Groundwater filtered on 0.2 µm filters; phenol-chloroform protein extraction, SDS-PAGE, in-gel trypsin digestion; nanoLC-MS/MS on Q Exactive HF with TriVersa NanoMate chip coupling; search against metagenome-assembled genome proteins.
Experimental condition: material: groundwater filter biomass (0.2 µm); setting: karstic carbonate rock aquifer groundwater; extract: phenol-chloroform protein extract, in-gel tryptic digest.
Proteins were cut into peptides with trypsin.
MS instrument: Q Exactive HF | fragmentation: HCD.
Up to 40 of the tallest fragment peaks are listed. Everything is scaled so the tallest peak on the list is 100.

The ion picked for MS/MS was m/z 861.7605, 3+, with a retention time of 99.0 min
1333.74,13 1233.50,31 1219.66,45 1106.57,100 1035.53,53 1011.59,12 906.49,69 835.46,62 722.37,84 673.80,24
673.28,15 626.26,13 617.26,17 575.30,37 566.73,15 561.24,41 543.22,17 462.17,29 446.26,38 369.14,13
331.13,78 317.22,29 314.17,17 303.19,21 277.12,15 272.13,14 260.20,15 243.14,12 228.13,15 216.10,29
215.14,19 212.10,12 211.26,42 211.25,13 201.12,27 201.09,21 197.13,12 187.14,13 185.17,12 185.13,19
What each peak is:
260.20 y2
317.22 y3
446.26 y4
575.30 y5
722.37 y6
835.46 y7
906.49 y8
1035.53 y9
1106.57 y10
1219.66 y11
216.10 b2
331.13 b3
462.17 b4
561.24 b5
543.22 b5-H2O
1233.50 b13-H2O
185.13 internal-LA
187.14 internal-TL-CO
197.13 internal-TL-H2O
201.09 internal-AE
215.14 internal-TL
272.13 internal-VGD
277.12 internal-FE
314.17 internal-LAE
Proposed sequence: TNDMVGDGTSTATLLAEAIFEEGLK
Reliability: 0.99
Alternative assignments: none
Modified residues: none
Precursor error: +6.8 ppm
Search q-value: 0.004
Observed mass: 2582.260 Da